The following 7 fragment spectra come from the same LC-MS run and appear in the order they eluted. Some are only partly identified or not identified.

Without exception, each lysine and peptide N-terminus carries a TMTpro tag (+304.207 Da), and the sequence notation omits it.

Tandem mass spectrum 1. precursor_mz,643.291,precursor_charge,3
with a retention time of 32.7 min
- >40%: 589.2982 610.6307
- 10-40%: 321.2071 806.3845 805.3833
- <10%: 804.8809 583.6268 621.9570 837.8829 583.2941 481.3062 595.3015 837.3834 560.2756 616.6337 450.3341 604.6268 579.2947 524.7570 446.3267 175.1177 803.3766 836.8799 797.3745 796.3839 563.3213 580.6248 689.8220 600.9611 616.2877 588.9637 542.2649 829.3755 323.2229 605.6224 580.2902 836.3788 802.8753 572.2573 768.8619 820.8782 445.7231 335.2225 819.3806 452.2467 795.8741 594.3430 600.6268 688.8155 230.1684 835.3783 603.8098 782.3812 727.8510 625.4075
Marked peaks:
ion	m/z
y1	175.1177
y5	560.2756
y8^2	445.7231
y10^2	524.7570
b1	452.2467
y5-18	542.2649
y13-98^2	616.2877
y14-98^2	689.8220
b5-98	782.3812
b12-98^2	727.8510
parent-98^3	610.6307
parent-64^3	621.9570
Putative IDs:
1) M[Oxidation]FGGS[Phospho]GTSSRPSSNR, 85%
2) something else, 15%
Elemental formula: C68[13C]7H124N23[15N]2O30PS
Share of listed intensity explained: 25%
Precursor neutral mass: 1926.851 Da
Residues whose order the peaks leave open: F2-S5, G6-T7, S8-R10, P11-N14

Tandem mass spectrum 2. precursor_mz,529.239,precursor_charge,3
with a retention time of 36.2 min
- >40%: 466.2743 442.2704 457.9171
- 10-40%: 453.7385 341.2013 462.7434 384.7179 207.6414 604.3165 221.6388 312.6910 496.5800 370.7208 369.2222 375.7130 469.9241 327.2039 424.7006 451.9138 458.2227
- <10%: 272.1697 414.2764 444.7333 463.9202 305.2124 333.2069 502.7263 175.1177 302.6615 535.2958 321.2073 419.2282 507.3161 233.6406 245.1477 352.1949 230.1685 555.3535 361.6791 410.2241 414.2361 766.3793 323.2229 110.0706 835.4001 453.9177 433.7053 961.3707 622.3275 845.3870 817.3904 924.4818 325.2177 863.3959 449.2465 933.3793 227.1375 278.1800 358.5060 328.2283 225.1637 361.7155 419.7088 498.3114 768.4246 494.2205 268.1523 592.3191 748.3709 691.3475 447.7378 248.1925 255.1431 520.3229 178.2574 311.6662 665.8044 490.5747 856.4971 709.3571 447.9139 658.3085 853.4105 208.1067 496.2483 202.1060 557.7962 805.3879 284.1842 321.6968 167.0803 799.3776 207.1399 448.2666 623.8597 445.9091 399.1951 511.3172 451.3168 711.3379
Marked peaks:
ion	m/z
y1	175.1177
y2	272.1697
y3	369.2222
y4	466.2743
y4^2	233.6406
b1	442.2704
b1^2	221.6388
b2	555.3535
b2^2	278.1800
b3^2	361.6791
b5^2	433.7053
y2-17	255.1431
y3-17	352.1949
y4-18	448.2666
y4-17	449.2465
y5-98	535.2958
y5-98^2	268.1523
y6-98	622.3275
y6-98^2	311.6662
y7-98	709.3571
y8-98	766.3793
y9-98	933.3793
b3-98^2	312.6910
b4-98^2	341.2013
b5-98	768.4246
b5-98^2	384.7179
b5-18^2	424.7006
a1	414.2764
parent-98^3	496.5800
imm(H)	110.0706
tag ion	305.2124
Putative IDs:
1) HLS[Phospho]GSSS[Phospho]PPPR, 98%
Elemental formula: C55[13C]7H103N17[15N]2O25P2
Share of listed intensity explained: 48%
Precursor neutral mass: 1584.695 Da
Residues whose order the peaks leave open: G4-S5, S6-S7

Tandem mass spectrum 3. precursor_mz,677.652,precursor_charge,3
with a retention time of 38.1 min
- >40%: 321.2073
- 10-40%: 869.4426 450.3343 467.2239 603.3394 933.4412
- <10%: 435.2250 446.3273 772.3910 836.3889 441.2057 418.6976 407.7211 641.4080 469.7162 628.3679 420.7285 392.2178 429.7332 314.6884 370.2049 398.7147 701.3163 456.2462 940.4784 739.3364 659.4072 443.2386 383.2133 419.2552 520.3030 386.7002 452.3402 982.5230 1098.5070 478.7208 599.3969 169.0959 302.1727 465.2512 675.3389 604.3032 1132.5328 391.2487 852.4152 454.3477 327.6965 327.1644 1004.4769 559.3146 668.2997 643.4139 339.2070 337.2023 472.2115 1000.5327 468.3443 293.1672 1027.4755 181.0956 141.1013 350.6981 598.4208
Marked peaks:
ion	m/z
y6	668.2997
y7	739.3364
y8	836.3889
y8^2	418.6976
y9	933.4412
y9^2	467.2239
y10	1004.4769
y12	1132.5328
b1	419.2552
b2	520.3030
b3	701.3163
b7	1027.4755
b8	1098.5070
y6-64	604.3032
y7-64	675.3389
y8-64	772.3910
y8-64^2	386.7002
y9-64	869.4426
y9-64^2	435.2250
y10-64	940.4784
b3-98	603.3394
b8-98	1000.5327
int PTGA	327.1644
Putative IDs:
1) NTT[Phospho]PTGAAPPAGM[Oxidation]TSTR, 95%
Elemental formula: C74[13C]7H137N22[15N]2O32PS
Share of listed intensity explained: 34%
Precursor neutral mass: 2029.934 Da
Residues whose order the peaks leave open: P4-T5, G6-A7, G12-R17

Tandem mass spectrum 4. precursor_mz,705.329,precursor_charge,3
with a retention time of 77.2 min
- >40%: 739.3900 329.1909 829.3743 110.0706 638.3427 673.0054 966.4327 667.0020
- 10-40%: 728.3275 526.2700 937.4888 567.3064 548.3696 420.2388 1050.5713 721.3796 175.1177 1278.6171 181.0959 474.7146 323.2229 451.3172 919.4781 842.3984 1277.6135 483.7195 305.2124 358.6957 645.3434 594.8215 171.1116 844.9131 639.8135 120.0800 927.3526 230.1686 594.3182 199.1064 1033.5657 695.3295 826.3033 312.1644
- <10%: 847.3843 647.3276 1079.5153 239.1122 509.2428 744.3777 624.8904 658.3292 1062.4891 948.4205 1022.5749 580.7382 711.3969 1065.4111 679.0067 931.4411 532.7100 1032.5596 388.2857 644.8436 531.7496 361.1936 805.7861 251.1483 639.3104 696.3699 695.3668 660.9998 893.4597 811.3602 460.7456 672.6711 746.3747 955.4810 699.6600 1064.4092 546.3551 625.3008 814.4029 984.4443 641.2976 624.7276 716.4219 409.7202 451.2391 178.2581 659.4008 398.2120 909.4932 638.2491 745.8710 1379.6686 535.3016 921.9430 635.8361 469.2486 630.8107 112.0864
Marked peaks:
ion	m/z
y1	175.1177
y3	329.1909
y7	826.3033
y8	927.3526
y9	1064.4092
y9^2	532.7100
b1	420.2388
b2	567.3064
b3	638.3427
b4	739.3900
b6	937.4888
b7	1050.5713
b8^2	594.3182
b9^2	644.8436
b11^2	745.8710
y3-17	312.1644
y4-98	398.2120
y5-98	526.2700
y6-98	641.2976
y7-98	728.3275
y8-98	829.3743
y9-98	966.4327
y9-98^2	483.7195
y10-98	1079.5153
y10-17^2	580.7382
y12-98	1277.6135
y12-98^2	639.3104
b4-18	721.3796
b6-18	919.4781
b7-18	1032.5596
b9-18^2	635.8361
a4	711.3969
a6	909.4932
a7	1022.5749
parent-98^3	672.6711
parent-17^3	699.6600
int TP-28	171.1116
int TP-18	181.0959
int TP	199.1064
int HT	239.1122
int LH	251.1483
imm(H)	110.0706
imm(R-17)	112.0864
imm(F)	120.0800
tag ion	305.2124
b8^2 isotope	594.8215
b11^2 isotope	746.3747
y9 isotope	1065.4111
Putative IDs:
1) DFATPTLHTSDQS[Phospho]PGR, 99%
Elemental formula: C81[13C]7H138N23[15N]2O33P
Share of listed intensity explained: 64%
Precursor neutral mass: 2112.965 Da
Residues whose order the peaks leave open: P5-T6, S10-D11, Q12-S13, P14-G15

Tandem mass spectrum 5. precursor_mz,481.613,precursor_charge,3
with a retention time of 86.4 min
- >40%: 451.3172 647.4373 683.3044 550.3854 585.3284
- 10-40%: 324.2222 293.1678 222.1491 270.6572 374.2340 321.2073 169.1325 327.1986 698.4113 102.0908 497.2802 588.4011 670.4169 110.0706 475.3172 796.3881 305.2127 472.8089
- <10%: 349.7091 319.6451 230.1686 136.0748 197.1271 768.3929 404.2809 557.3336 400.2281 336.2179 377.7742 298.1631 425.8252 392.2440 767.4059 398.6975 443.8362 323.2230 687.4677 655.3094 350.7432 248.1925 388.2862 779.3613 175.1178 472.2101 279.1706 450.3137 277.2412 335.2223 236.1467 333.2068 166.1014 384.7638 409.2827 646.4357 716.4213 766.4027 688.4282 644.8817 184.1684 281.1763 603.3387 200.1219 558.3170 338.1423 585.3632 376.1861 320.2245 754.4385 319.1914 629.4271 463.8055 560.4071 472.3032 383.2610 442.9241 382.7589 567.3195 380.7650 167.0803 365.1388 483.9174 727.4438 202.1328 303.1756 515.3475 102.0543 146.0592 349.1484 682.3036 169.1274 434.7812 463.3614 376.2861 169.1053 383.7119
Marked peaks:
ion	m/z
y1	451.3172
y2	550.3854
y3	647.4373
y3^2	324.2222
y4^2	380.7650
b1	472.2101
b3	683.3044
b4	796.3881
y3-18	629.4271
b3-98	585.3284
b4-98	698.4113
b4-17	779.3613
a3	655.3094
a4	768.3929
int PV-28	169.1325
int PV	197.1271
tag ion	305.2127
Putative IDs:
1) S[Phospho]PNLPVK, 98%
Elemental formula: C50[13C]14H110N11[15N]4O19P
Share of listed intensity explained: 47%
Precursor neutral mass: 1441.817 Da
Residues whose order the peaks leave open: P2-N3

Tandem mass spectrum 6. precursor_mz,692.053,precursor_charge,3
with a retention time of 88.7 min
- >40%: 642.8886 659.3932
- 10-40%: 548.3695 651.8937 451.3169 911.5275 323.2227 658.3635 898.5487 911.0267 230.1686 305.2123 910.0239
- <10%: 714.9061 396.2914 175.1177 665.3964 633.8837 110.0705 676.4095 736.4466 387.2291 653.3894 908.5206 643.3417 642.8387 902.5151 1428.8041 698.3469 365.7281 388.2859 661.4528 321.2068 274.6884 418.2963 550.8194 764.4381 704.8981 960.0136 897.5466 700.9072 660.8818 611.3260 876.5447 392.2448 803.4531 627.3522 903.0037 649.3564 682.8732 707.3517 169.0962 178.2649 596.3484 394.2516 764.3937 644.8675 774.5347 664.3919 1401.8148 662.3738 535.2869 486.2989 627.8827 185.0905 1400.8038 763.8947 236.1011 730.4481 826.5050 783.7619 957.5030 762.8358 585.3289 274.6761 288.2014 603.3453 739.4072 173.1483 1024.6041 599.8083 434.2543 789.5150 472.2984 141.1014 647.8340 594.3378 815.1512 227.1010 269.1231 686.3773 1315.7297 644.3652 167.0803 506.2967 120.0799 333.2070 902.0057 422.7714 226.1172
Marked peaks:
ion	m/z
y1	451.3169
y2	548.3695
y2^2	274.6884
y3	661.4528
y4	789.5150
y5	876.5447
b1	392.2448
b2^2	274.6761
b6^2	535.2869
b7^2	599.8083
b9^2	707.3517
b10^2	763.8947
b4-98	730.4481
b4-98^2	365.7281
b6-98^2	486.2989
b7-98^2	550.8194
b8-98^2	594.3378
b9-98	1315.7297
b9-98^2	658.3635
b9-18^2	698.3469
b10-98	1428.8041
b10-98^2	714.9061
parent-98^3	659.3932
parent-17^3	686.3773
tag ion	305.2123
b10^2 isotope	764.3937
Putative IDs:
1) SRLS[Phospho]LQESQLPK, 80%
2) S[Phospho]RLSLQESQLPK, 15%
Precursor neutral mass: 2073.137 Da

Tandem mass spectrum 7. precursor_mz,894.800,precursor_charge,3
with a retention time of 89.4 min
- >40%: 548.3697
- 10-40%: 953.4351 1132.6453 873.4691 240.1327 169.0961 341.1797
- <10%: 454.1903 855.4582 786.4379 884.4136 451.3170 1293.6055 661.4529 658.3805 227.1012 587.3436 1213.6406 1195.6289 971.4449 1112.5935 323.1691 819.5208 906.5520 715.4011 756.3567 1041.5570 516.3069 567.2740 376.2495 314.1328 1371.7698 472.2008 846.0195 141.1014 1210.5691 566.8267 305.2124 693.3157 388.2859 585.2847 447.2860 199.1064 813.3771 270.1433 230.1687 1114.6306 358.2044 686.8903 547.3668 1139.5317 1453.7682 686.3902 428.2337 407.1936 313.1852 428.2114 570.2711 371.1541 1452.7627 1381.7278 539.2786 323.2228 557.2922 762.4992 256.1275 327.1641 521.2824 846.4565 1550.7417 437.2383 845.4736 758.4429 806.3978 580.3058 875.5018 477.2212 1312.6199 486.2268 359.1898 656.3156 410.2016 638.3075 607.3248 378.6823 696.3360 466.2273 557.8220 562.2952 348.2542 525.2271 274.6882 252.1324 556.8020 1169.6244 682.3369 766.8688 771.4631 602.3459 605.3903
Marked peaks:
ion	m/z
y1	451.3170
y2	548.3697
y2^2	274.6882
y3	661.4529
y4	762.4992
y5	819.5208
y6	906.5520
y8	1132.6453
y8^2	566.8267
y9^2	602.3459
y11	1371.7698
y11^2	686.3902
b1	376.2495
b2	447.2860
b5	756.3567
b6	813.3771
b7	884.4136
b8	971.4449
b10	1139.5317
b11	1210.5691
b15	1550.7417
y8-18	1114.6306
y8-18^2	557.8220
b3-98	516.3069
b4-98	587.3436
b5-98	658.3805
b6-98	715.4011
b7-98	786.4379
b8-98	873.4691
b8-18	953.4351
b10-98	1041.5570
b11-98	1112.5935
b12-98	1213.6406
b12-18	1293.6055
b14-98	1381.7278
b15-98	1452.7627
a1	348.2542
int PA-28	141.1014
int PA	169.0961
int TP	199.1064
int PE	227.1012
int PAA	240.1327
int ATP-18	252.1324
int ASP	256.1275
int ATP	270.1433
int PES	314.1328
int ASPA	327.1641
int PAAT	341.1797
int SGTI	359.1898
int PESG	371.1541
int PAAPE	466.2273
int PESGT	472.2008
int PESGTI	585.2847
tag ion	305.2124
y11^2 isotope	686.8903
b15-98 isotope	1453.7682
Putative IDs:
1) AAS[Phospho]AAGASPAATPAAPESGTIPK, 99%
Elemental formula: C101[13C]14H191N26[15N]4O40P
Share of listed intensity explained: 78%
Precursor neutral mass: 2681.378 Da
Residues whose order the peaks leave open: S3-A5, P9-A10, P13-A14, P16-E17

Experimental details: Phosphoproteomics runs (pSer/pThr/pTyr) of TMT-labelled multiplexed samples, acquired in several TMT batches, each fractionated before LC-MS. Conditions of this sample: fraction: 7. Peptides were generated by digestion with trypsin. The spectra were recorded with HCD fragmentation.